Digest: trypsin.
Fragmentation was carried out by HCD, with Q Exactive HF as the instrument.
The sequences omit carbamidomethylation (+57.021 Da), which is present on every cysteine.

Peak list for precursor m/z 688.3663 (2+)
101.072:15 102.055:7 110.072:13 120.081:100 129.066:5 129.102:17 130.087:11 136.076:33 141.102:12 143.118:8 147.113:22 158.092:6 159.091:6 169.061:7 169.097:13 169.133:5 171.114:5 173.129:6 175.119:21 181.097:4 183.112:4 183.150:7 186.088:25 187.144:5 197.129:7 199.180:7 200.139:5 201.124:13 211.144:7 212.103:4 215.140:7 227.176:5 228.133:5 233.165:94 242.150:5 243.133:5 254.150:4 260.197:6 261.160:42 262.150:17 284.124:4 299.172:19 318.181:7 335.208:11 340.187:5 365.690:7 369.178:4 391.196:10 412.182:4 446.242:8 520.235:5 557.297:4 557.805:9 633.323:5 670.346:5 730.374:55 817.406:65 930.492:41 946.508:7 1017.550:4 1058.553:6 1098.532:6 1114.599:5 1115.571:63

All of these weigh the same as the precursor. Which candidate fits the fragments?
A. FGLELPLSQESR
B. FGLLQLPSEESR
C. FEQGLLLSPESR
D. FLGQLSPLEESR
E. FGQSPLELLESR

Result: D, FLGQLSPLEESR. Tally of matched b and y ions: 6 for A, 8 for B, 4 for C, 15 for D and 4 for E.

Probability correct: 99%
Peak labels: 101.072 [immonium Q] | 102.055 [immonium E] | 120.081 [immonium F] | 143.118 [int(LG-CO)] | 158.092 [y1-NH3] | 171.114 [int(LG)] | 173.129 [int(LS-CO)] | 175.119 [y1] | 183.112 [int(LS-H2O)] | 183.150 [int(PL-CO)] | 186.088 [int(GQ)] | 201.124 [int(LS)] | 211.144 [int(PL)] | 215.140 [int(LE-CO)] | 233.165 [a2] | 242.150 [int(QL)] | 243.133 [int(LE)] | 261.160 [b2] | 262.150 [y2] | 299.172 [int(LGQ)] | 318.181 [b3] | 340.187 [int(PLE)] | 365.690 [y6^2] | 391.196 [y3] | 446.242 [b4] | 520.235 [y4] | 633.323 [y5] | 730.374 [y6] | 817.406 [y7] | 930.492 [y8] | 1058.553 [y9] | 1098.532 [y10-NH3] | 1114.599 [b10] | 1115.571 [y10]